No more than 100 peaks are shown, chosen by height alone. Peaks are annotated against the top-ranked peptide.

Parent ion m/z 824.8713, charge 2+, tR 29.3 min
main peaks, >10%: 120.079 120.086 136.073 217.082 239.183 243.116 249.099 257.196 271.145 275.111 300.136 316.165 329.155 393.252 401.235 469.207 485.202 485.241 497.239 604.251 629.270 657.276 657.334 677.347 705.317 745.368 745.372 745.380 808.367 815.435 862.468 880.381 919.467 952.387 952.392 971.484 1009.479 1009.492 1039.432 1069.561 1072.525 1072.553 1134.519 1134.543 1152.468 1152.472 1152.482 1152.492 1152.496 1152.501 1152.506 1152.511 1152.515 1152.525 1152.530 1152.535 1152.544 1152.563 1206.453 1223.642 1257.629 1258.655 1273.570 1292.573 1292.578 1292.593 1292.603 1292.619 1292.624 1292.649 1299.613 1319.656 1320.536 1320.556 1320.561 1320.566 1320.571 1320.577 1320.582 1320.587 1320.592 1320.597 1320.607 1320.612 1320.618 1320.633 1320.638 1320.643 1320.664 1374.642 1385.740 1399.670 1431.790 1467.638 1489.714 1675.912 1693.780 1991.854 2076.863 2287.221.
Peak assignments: 329.16 (y2) | 497.24 (y4) | 745.37 (b6) | 1152.50 (b9) | 1320.59 (b11) | 1467.64 (b12) | 1292.59 (a11) | 120.08 (F immonium) | 136.07 (Y immonium)
Proposed sequence: ISWRSDYEDPAFY
How sure: good, 90%
Molecular formula: C77H101N17O24
Mass error: +4.6 ppm
Bond coverage: 4 of 12
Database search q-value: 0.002
Source protein: Interleukin-21 receptor (IL21R, Q9HBE5)
Location: 136-148
Taxon: Homo sapiens
Stretches of unproven order: I1-D6, Y7-D9, P10-A11

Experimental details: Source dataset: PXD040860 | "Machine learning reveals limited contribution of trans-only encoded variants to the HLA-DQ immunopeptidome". Sample species: Homo sapiens. HLA-DQ affinity purification with SPVL3 antibody from cell pellets, acid elution, offline C18 RP-HPLC fractionation at pH 2 (2-min fractions), with iRT peptides added; nanoLC C18 gradient, TripleTOF 5600, positive mode IDA with CID. Experimental condition: run type: fraction series; strain: IHW09063; material: HLA-homozygous B lymphoblastoid cells; medium: RPMI with 15% fetal bovine serum and sodium pyruvate; extract: HLA-DQ-bound peptides (SPVL3 antibody affinity eluate); fraction: RP-HPLC fraction 23. Digestion: none; peptides measured without protease treatment. The spectra were recorded on TripleTOF 5600.